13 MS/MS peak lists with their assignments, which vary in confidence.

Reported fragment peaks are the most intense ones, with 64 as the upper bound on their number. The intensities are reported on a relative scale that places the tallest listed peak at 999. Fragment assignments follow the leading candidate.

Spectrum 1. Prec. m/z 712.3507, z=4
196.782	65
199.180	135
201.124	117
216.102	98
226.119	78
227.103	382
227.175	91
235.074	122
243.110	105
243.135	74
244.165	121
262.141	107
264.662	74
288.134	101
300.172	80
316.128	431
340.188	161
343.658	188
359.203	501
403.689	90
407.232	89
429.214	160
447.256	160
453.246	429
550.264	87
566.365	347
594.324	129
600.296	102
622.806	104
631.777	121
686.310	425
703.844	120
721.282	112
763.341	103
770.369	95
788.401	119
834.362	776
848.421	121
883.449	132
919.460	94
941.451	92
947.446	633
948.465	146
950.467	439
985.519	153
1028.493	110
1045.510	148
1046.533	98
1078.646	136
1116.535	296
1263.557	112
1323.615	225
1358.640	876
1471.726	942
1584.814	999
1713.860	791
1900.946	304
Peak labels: internal LI-CO at 199.180, internal LI at 227.175, b(2) at 235.074, internal NQ at 243.110, internal EL at 243.135, y(2) at 262.141, internal WE-CO at 288.134, internal IW at 300.172, internal WE at 316.128, internal IWE at 429.214, y(4) at 447.256, y(9)-NH3²⁺ at 550.264, y(5) at 594.324, y(10)²⁺ at 622.806, b(7) at 721.282, b(8)-CH4SO at 770.369, y(6) at 788.401, b(8) at 834.362, y(14)-H2O²⁺ at 848.421, b(9)-CH4SO at 883.449, a(9) at 919.460, y(15)-H2O²⁺ at 941.451, b(9) at 947.446, y(15)²⁺ at 950.467, y(8)-NH3 at 1028.493, y(8) at 1045.510, y(9) at 1116.535, y(11) at 1358.640, y(12) at 1471.726, y(13) at 1584.814, y(14) at 1713.860
Proposed sequence: SM[Oxidation]GGKEDLIWELLNQAQEH[Carbamidomethyl]FGKDK, highly likely
Precursor error: +1.1 ppm
Observed mass: 2845.374 Da

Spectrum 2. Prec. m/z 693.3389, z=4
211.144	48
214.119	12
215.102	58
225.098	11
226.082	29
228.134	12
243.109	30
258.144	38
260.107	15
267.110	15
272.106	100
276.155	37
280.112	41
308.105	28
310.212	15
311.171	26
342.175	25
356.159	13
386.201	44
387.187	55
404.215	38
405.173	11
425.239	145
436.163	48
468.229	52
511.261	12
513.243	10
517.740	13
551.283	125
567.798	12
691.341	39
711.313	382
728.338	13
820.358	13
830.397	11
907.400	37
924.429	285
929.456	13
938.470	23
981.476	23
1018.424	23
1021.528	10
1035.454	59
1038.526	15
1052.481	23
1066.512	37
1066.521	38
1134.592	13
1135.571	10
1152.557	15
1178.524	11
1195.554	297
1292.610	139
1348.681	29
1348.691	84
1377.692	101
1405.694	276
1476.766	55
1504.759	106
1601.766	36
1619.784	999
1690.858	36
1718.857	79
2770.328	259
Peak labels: internal PL at 211.144, internal VN at 214.119, internal VD at 215.102, internal VQ at 228.134, internal QN at 243.109, y(2)-H2O at 258.144, internal VC[Carbamidomethyl] at 260.107, internal HE at 267.110, b(2) at 272.106, y(2) at 276.155, internal C[Carbamidomethyl]F-CO at 280.112, internal C[Carbamidomethyl]F at 308.105, internal PLV at 310.212, internal PVN at 311.171, internal VQN at 342.175, y(5)²⁺ at 356.159, y(3)-H2O at 386.201, y(3)-NH3 at 387.187, y(3) at 404.215, internal PLVD at 425.239, internal C[Carbamidomethyl]FQ at 436.163, b(4) at 468.229, internal FVHE at 513.243, y(8)-H2O²⁺ at 517.740, y(4) at 551.283, y(5) at 711.313, y(7)-NH3 at 907.400, y(7) at 924.429, b(8) at 929.456, y(8)-NH3 at 1035.454, y(8) at 1052.481, b(9) at 1066.512, b(10)-NH3 at 1178.524, b(10) at 1195.554, b(11) at 1292.610, a(12) at 1377.692, b(12) at 1405.694, a(13) at 1476.766, b(13) at 1504.759, b(14)-H2O at 1601.766, b(14) at 1619.784, a(15) at 1690.858, b(15) at 1718.857, prec at 2770.328
Proposed sequence: C[Pyro-carbamidomethyl]KPVNTFVHEPLVDVQNVC[Carbamidomethyl]FQEK, more likely than not
Observed mass: 2769.326 Da

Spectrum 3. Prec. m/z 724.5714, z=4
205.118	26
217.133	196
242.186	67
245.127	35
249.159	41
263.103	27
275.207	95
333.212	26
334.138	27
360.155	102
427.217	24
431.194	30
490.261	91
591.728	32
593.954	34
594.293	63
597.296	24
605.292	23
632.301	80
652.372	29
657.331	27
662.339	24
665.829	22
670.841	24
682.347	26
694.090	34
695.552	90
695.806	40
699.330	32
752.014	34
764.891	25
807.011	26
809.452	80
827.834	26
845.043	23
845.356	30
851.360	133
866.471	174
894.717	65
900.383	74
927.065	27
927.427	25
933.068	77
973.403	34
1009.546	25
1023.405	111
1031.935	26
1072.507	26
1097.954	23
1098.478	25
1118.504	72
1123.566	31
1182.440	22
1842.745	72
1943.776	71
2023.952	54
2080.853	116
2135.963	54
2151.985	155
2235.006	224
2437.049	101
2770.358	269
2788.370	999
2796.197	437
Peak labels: internal FDA at 334.138, internal PFD at 360.155, internal PFDA at 431.194, y(5) at 490.261, y(11)²⁺ at 591.728, y(6) at 605.292, y(16)²⁺ at 827.834, y(25)³⁺ at 851.360, y(26)³⁺ at 900.383, y(20)-H2O²⁺ at 1031.935, y(11) at 1182.440, y(18) at 1842.745, y(19) at 1943.776, y(20) at 2080.853, y(24) at 2437.049, y(27) at 2796.197
Proposed sequence: VPFDAATLHTSTAMAAQHGMDDDGTGQK and a sodium ion in place of a proton (+21.982 Da), position not fixed by the fragments, about even
Observed mass: 2894.256 Da

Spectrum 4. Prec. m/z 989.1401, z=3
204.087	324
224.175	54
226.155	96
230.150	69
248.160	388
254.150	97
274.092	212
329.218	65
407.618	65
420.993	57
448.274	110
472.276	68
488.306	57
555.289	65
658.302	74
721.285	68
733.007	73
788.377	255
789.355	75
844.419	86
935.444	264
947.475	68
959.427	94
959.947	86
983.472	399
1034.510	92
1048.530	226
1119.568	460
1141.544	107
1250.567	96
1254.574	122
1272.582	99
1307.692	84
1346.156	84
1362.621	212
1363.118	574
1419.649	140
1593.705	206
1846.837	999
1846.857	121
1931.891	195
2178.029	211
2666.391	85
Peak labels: b(2)-H2O at 224.175, y(2)-H2O at 230.150, y(2) at 248.160, internal PGV at 254.150, b(3) at 329.218, y(4) at 448.274, b(7) at 788.377, b(8) at 935.444, y(8) at 947.475, prec-NH3³⁺ at 983.472, y(9) at 1034.510, b(9) at 1048.530, b(10) at 1119.568, b(23)-H2O²⁺ at 1250.567, y(23)²⁺ at 1254.574, y(25)²⁺ at 1362.621, y(25)²⁺ iso1 at 1363.118, y(12) at 1419.649, y(14) at 1593.705, y(17) at 1846.837, b(18) at 1931.891, y(20) at 2178.029
Proposed sequence: KLSENTDFLAPGVSSFTDSNQQESITK with a sodium ion in place of a proton (+21.982 Da); the site is not settled, highly likely
Observed mass: 2964.398 Da

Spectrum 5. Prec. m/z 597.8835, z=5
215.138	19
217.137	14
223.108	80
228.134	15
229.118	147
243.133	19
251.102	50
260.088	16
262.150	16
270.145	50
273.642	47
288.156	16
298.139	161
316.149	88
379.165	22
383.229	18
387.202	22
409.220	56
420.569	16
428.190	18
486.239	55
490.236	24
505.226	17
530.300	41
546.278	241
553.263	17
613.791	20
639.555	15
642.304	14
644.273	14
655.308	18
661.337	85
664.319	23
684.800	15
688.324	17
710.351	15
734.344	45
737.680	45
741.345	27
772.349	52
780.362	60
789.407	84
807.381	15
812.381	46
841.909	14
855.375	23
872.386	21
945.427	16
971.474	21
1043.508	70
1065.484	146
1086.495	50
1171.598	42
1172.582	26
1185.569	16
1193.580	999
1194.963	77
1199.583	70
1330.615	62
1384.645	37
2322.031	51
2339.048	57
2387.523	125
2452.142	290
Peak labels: no ion series assigned
Proposed sequence: not identified
Observed mass: 2984.381 Da

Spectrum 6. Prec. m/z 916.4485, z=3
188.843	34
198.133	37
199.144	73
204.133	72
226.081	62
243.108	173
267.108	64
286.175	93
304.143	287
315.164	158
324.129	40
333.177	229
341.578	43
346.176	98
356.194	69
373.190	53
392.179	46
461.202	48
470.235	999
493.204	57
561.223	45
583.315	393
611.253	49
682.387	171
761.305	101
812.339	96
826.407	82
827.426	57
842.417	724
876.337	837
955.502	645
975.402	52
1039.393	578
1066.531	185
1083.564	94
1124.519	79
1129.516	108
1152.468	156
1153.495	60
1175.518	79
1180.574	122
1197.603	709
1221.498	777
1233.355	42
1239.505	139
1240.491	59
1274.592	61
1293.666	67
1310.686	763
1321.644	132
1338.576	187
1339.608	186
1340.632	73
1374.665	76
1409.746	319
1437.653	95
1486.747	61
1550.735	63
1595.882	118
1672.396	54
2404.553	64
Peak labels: internal VV at 199.144, y(1) at 204.133, internal NQ at 243.108, internal HE at 267.108, internal SVV at 286.175, b(2) at 304.143, y(2)-H2O at 315.164, y(2) at 333.177, internal LNQ at 356.194, internal LC[Carbamidomethyl]V at 373.190, internal DYL at 392.179, y(3) at 470.235, b(4) at 561.223, y(4) at 583.315, b(10)-H2O²⁺ at 611.253, y(5) at 682.387, b(6) at 761.305, b(7)-CH4SO at 812.339, y(6) at 842.417, b(7) at 876.337, y(7) at 955.502, b(8)-CH4SO at 975.402, b(8) at 1039.393, y(8)-NH3 at 1066.531, y(8) at 1083.564, b(9) at 1152.468, b(10)-CH4SO at 1175.518, y(9)-NH3 at 1180.574, y(9) at 1197.603, b(10)-H2O at 1221.498, b(10) at 1239.505, y(10)-NH3 at 1293.666, y(10) at 1310.686, b(11) at 1338.576, y(11) at 1409.746, b(12) at 1437.653, b(13) at 1550.735
Proposed sequence: RM[Oxidation]PC[Carbamidomethyl]AEDYLSVVLNQLC[Carbamidomethyl]VLHEK[Carbamidomethyl], about even; RM[Oxidation]PC[Carbamidomethyl]AEDYLSVVLNQLC[Carbamidomethyl]VLHE[Carbamidomethyl]K, less likely
Observed mass: 2746.324 Da

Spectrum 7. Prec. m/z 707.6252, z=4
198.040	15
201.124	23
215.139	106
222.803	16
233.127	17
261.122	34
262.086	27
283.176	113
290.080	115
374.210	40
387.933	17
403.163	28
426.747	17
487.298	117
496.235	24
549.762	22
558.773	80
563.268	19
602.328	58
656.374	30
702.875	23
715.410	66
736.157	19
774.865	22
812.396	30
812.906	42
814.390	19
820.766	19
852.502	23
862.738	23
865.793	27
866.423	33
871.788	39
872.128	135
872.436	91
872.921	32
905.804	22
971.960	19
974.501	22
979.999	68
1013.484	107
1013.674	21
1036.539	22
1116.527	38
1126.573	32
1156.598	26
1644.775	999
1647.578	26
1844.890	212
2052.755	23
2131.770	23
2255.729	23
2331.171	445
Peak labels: internal TV at 201.124, b(2) at 215.139, internal PY-CO at 233.127, internal PY at 261.122, internal PGK at 283.176, y(3) at 374.210, b(8)-H2O²⁺ at 426.747, y(4) at 487.298, y(9)²⁺ at 563.268, y(5) at 602.328, internal PGKPYI at 656.374, y(6) at 715.410, b(8)-H2O at 852.502, y(23)³⁺ at 871.788, y(15)²⁺ at 872.436, y(8) at 974.501, y(14) at 1644.775, y(16) at 1844.890, y(20) at 2331.171
Proposed sequence: ITPGKPYILTVPGHLDEMQLDIQAR plus a sodium ion in place of a proton (+21.982 Da), site not determined, about even
Observed mass: 2826.472 Da

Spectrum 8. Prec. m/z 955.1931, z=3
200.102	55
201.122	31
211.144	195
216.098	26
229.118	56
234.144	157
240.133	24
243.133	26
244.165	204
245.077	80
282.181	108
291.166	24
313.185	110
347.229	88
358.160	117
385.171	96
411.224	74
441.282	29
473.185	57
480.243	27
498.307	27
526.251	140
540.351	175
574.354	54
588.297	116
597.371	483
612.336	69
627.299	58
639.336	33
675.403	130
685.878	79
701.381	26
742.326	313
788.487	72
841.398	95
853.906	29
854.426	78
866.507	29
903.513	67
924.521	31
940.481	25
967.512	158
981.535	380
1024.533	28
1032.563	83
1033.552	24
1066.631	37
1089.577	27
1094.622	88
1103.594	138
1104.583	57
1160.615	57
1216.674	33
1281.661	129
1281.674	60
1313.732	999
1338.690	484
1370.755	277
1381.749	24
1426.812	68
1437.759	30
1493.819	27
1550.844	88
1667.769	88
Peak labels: internal AQ at 200.102, internal LS at 201.122, internal LP at 211.144, internal TN at 216.098, internal DL at 229.118, y(2) at 234.144, internal LE at 243.133, internal ED at 245.077, internal PLA at 282.181, b(3) at 313.185, y(3) at 347.229, internal DLE at 358.160, internal PTAD at 385.171, internal PLAE at 411.224, internal DLED at 473.185, b(4) at 498.307, internal PLAED at 526.251, y(5) at 574.354, b(5) at 597.371, b(11)²⁺ at 612.336, internal PTADLE at 627.299, internal PLAEDI at 639.336, y(6) at 675.403, y(7) at 788.487, b(8) at 866.507, y(8) at 903.513, b(9) at 981.535, y(9) at 1032.563, a(10) at 1066.631, b(10) at 1094.622, y(10) at 1103.594, y(11) at 1216.674, y(12) at 1313.732, b(12) at 1338.690, y(13) at 1426.812, b(13) at 1437.759, b(14) at 1550.844
Proposed sequence: LAQK[Carbamidomethyl]VPTADLEDVLPLAEDITNILSK, about even; [Carbamidomethyl]-LAQKVPTADLEDVLPLAEDITNILSK, less likely
Observed mass: 2862.557 Da

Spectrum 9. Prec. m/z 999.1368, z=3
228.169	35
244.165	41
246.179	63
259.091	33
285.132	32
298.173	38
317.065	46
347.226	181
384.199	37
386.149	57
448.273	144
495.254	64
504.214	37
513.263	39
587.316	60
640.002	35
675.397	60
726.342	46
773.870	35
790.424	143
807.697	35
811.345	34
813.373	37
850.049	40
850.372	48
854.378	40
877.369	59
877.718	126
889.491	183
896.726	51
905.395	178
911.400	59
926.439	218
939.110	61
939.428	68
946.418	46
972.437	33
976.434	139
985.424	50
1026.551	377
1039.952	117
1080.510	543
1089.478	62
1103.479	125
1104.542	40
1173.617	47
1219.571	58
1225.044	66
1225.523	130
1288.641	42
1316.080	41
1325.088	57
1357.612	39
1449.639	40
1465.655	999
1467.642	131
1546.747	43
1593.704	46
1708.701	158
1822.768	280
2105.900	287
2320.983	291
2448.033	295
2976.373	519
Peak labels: y(2)-H2O at 228.169, y(2) at 246.179, y(3) at 347.226, internal FHV at 384.199, y(4) at 448.273, b(3) at 504.214, y(10)²⁺ at 587.316, y(6) at 675.397, y(13)²⁺ at 773.870, y(7) at 790.424, b(13)²⁺ at 854.378, b(6) at 877.369, y(8) at 889.491, y(23)³⁺ at 926.439, y(16)²⁺ at 946.418, b(7) at 976.434, b(15)²⁺ at 985.424, y(9) at 1026.551, b(17)²⁺ at 1103.479, b(8) at 1104.542, y(10) at 1173.617, b(9) at 1219.571, b(19)²⁺ at 1225.044, y(11) at 1288.641, b(21)-H2O²⁺ at 1316.080, b(21)²⁺ at 1325.088, b(11) at 1449.639, y(13) at 1546.747, b(14) at 1822.768, b(18) at 2320.983
Proposed sequence: W[Dioxidation]ERPFEVKDTEEEDFHVDQVTTVK, highly likely
Precursor error: +0.1 ppm
Observed mass: 2994.389 Da

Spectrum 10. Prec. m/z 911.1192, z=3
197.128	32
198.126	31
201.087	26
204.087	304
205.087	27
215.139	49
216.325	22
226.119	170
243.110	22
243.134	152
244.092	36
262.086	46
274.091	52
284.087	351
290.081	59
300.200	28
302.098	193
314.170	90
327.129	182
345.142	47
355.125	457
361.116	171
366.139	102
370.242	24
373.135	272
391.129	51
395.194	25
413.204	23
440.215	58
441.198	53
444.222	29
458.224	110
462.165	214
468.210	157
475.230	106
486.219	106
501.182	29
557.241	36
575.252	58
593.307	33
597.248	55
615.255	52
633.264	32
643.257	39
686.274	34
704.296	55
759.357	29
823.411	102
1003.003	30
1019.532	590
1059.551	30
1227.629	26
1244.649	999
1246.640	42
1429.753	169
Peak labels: internal PV at 197.128, internal EA at 201.087, internal LT at 215.139, internal PQ at 226.119, internal LE at 243.134, internal GDA at 244.092, internal TC[Carbamidomethyl] at 262.086, b(3)-H2O at 284.087, internal C[Carbamidomethyl]E at 290.081, b(3) at 302.098, internal ALE at 314.170, a(4) at 345.142, b(4)-H2O at 355.125, internal C[Carbamidomethyl]EA at 361.116, internal AIGK at 370.242, b(4) at 373.135, internal TC[Carbamidomethyl]E at 391.129, a(5) at 458.224, internal TC[Carbamidomethyl]EA at 462.165, b(5)-H2O at 468.210, y(3)-NH3 at 475.230, b(5) at 486.219, y(4) at 593.307, b(6)-H2O at 597.248, b(6) at 615.255, y(6) at 823.411, y(8) at 1019.532, y(10) at 1244.649, y(12) at 1429.753
Proposed sequence: EGDALELTC[Carbamidomethyl]EAIGKPQPVMVTW[Dioxidation]VR, less likely
Observed mass: 2730.336 Da

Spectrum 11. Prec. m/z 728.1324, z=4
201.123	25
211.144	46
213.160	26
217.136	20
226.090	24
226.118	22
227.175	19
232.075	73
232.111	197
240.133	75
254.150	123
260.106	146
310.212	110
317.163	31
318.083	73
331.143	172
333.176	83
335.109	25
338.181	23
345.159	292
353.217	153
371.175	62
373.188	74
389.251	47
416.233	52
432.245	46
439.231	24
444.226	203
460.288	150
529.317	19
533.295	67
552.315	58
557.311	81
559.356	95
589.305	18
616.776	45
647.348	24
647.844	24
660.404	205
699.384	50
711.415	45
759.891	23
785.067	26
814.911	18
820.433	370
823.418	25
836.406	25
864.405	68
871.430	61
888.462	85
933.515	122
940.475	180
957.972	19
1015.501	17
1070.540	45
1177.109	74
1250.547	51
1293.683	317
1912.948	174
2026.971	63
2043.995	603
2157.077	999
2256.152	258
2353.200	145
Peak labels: internal TV at 201.123, internal LP at 211.144, internal VL at 213.160, internal PQ at 226.118, internal AC[Carbamidomethyl] at 232.075, internal C[Carbamidomethyl]V-CO at 232.111, internal C[Carbamidomethyl]V at 260.106, internal VLP at 310.212, a(3) at 317.163, internal AC[Carbamidomethyl]V at 331.143, y(3) at 333.176, b(3) at 345.159, internal C[Carbamidomethyl]VL at 373.188, a(4) at 416.233, y(4) at 432.245, b(4) at 444.226, a(5) at 529.317, y(5) at 533.295, b(5) at 557.311, y(11)²⁺ at 647.348, y(21)³⁺ at 785.067, y(14)-NH3²⁺ at 814.911, y(14)²⁺ at 823.418, y(8) at 940.475, y(19)-NH3²⁺ at 1070.540, y(21)²⁺ at 1177.109, y(11) at 1293.683, y(17) at 1912.948, y(18)-NH3 at 2026.971, y(18) at 2043.995, y(19) at 2157.077, y(20) at 2256.152, y(21) at 2353.200
Proposed sequence: IAC[Carbamidomethyl]VLPVLMD[Dehydrated]GIQSHPQKPFYTVGEK, highly likely
Precursor error: +0.9 ppm
Observed mass: 2908.500 Da

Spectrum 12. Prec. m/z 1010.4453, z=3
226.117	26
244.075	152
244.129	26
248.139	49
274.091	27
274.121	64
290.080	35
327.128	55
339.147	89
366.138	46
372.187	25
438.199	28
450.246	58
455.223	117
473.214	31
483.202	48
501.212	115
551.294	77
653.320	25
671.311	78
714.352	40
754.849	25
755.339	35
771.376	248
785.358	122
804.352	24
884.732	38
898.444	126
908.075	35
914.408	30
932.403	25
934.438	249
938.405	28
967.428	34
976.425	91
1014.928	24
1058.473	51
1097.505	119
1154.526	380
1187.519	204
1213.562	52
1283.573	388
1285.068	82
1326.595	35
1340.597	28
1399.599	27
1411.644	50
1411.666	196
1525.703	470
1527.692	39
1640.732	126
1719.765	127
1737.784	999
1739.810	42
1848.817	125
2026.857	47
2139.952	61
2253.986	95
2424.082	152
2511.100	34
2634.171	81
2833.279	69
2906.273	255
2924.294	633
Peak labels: no ion series assigned
Proposed sequence: no reliable match
Observed mass: 3028.314 Da

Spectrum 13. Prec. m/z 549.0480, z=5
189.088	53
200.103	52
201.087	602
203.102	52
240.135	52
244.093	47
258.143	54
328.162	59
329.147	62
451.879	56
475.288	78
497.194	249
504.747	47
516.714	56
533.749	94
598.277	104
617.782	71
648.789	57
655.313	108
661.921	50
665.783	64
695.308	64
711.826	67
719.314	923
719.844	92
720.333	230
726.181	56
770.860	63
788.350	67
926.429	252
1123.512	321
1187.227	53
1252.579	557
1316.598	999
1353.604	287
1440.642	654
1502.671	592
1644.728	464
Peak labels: b(2) at 201.087, y(2)-H2O at 258.143, y(11)³⁺ at 451.879, y(4) at 475.288, y(8)²⁺ at 504.747, y(10)-H2O²⁺ at 617.782, y(9) at 1123.512, y(11) at 1353.604, y(12) at 1440.642
Proposed sequence: AEAEENEKETAVSTEDDSHH[Carbamidomethyl]KAEK, less likely; AEAEENEKETAVSTEDDSH[Carbamidomethyl]HKAEK, less likely; AEAEENEKETAVSTEDD[Carbamidomethyl]SHHKAEK, less likely
Observed mass: 2740.204 Da

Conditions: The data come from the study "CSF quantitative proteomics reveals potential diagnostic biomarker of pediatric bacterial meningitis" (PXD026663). Organism of origin: Homo sapiens. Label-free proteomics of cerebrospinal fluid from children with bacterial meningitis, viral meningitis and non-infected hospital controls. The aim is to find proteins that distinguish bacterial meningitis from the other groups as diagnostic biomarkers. Protease: trypsin. Note that the instrument was Q Exactive. Where isotope peaks gave a fragment's charge, it was converted to its singly charged m/z.